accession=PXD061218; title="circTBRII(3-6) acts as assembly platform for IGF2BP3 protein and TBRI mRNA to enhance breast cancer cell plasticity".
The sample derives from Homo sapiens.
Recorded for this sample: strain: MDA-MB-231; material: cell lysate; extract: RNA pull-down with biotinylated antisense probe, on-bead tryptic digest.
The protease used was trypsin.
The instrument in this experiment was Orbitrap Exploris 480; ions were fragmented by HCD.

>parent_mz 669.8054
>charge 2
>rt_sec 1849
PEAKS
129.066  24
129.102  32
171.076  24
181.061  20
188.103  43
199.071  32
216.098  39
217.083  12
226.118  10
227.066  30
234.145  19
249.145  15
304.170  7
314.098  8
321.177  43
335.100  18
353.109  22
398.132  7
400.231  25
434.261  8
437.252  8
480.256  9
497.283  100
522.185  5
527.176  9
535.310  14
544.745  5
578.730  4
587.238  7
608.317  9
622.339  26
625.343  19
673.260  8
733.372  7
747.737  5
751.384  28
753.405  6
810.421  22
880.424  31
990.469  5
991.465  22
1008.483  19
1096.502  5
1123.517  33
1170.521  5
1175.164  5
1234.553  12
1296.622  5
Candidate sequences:
* NTDQEESTISSK - very strong
Chemical formula: C52H87N15O26
Error: +1.2 ppm
Backbone bonds with an ion: 9 of 11
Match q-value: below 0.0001
Protein match: Aprataxin and PNK-like factor (APLF, Q8IW19)
Organism: Homo sapiens
Measured neutral mass: 1337.596 Da
Order not shown by the fragments: N1-T2, S11-K12
Peak annotations: y2 234.145 | y3 321.177 | y4 434.261 | y5 535.310 | y6 622.339 | y7 751.384 | y8 880.424 | y9 1008.483 | y10 1123.517 | b2 216.098 | y1-H2O 129.102 | y7-H2O 733.372 | y9-H2O 990.469 | y9-NH3 991.465 | b2-NH3 199.071 | b3-NH3 314.098 | a2 188.103 | int TD 217.083